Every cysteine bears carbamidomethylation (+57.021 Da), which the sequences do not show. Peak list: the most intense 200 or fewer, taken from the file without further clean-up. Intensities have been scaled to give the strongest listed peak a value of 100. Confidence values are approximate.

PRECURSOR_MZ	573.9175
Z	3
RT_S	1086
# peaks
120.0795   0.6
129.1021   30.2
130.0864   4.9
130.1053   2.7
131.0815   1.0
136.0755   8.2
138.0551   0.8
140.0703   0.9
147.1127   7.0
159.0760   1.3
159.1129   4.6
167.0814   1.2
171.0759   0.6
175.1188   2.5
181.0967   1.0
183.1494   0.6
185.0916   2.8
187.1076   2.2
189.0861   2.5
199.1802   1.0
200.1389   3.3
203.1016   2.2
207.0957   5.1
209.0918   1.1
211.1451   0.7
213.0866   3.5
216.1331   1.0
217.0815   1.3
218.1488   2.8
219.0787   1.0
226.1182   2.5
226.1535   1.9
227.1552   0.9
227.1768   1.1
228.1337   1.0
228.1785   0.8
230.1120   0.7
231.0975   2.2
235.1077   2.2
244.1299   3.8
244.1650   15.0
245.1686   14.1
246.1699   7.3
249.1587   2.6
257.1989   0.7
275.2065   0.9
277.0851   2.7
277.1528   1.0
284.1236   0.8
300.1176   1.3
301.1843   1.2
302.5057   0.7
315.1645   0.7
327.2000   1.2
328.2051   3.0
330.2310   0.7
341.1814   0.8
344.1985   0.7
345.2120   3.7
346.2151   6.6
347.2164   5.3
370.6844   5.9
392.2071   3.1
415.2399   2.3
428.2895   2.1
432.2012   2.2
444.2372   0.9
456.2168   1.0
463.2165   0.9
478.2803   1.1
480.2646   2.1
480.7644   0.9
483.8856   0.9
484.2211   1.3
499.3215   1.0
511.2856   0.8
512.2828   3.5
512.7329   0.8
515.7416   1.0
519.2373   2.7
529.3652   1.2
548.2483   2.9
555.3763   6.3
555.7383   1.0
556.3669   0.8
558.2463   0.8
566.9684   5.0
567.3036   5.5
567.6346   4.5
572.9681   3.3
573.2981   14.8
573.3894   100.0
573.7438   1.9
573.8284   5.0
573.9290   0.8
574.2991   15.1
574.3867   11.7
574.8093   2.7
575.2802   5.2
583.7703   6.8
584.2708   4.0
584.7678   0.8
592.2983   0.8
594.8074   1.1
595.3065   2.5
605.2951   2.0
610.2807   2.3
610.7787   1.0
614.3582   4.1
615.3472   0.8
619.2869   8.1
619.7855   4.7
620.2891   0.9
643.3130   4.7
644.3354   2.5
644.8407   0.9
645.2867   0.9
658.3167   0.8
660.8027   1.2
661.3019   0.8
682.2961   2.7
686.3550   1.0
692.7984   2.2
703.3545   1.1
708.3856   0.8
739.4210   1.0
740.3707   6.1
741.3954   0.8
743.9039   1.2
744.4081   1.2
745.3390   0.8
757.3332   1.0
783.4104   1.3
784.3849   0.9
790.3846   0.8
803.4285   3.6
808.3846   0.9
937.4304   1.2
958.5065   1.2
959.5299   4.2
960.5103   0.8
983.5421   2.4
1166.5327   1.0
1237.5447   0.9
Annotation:
ion	m/z
y2 +TS	207.0957
b2 +DK	244.1299
b5 +GKY	592.2983
b7 +SE	808.3846
b8 +E	937.4304
b9++ +S	512.7329
b10++ +A	548.2483
b11 +A	1166.5327
b11++	583.7703
b12++ +A	619.2869
b13++ +M[+15.9949]	692.7984
b14++ +E	757.3332
y2-H2O	189.0861
b2-H2O	226.1182
b3-NH3	284.1236
b7-H2O	790.3846
b12-H2O++	610.2807
a2	216.1331
Imm-Y	136.0755
b11++ isotope	584.2708
b11++ 2nd isotope	584.7678
b12-H2O++ isotope	610.7787
b12++ isotope	619.7855
b12++ 2nd isotope	620.2891
Candidates, best first:
* DKGKYSEESAAAM[+15.9949]ETS	firm
Molecular formula: C69H110N18O31S; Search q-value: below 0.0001; Organism: Nasonia vitripennis; Measured neutral mass: 1718.731 Da; Stretches of unproven order: D1-K2, G3-Y5, S6-E7, T15-S16

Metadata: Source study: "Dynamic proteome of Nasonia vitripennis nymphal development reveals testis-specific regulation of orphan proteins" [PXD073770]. Species: Nasonia vitripennis. The peptides result from digestion with trypsin. The instrument used was Q Exactive HF.